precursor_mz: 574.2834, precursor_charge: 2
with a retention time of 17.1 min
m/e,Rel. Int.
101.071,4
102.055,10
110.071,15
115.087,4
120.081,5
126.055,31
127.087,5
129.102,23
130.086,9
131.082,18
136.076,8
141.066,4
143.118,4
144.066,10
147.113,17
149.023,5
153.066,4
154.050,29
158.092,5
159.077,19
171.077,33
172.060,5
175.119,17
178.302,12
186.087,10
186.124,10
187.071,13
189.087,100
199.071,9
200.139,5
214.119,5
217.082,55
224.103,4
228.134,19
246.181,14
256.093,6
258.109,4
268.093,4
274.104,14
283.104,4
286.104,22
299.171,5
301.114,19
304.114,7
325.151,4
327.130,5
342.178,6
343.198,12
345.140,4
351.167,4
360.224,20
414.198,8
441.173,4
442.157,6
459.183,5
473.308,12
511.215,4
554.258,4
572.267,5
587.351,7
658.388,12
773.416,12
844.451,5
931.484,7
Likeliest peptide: SESADANLNVK
Probability correct: 0.99
Close rivals: none
Modifications: none | Chemical formula: C46H78N14O20 | Calculated monoisotopic mass: 1146.5517 Da | Precursor error: +0.5 ppm | Matched intensity: 68% | Source protein: Uncharacterized protein (O3P69_008299, A0AAW0SIV2) | Protein's organism: Scylla paramamosain | Stretches of unproven order: S1-E2
Annotation:
a2: 189.09
b2: 217.08
y1-H2O: 129.10
b3-H2O: 286.10
y3: 360.22
int. SA: 159.08
int. DAN: 301.11
int. NL: 228.13
int. SA-CO: 131.08
y1: 147.11
int. SAD: 274.10
y2: 246.18
int. AD: 187.07
y4: 473.31
y3-NH3: 343.20
y7: 773.42
y6: 658.39
imm(E): 102.06
int. NV-CO: 186.12
int. AN: 186.09
b2-H2O: 199.07
y1-NH3: 130.09
int. DANL: 414.20
y5: 587.35
y9: 931.48
b3: 304.11
int. SAD-H2O: 256.09
int. NLN: 342.18
int. NL-CO: 200.14
int. AN-CO: 158.09
int. NV: 214.12
int. ANL: 299.17
y8: 844.45
int. SA-H2O: 141.07
int. SADA: 345.14
int. ADA: 258.11

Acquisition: This one is from Scylla paramamosain. Digestion protease: trypsin. Precursors were fragmented using HCD; instrument: Orbitrap Fusion Lumos.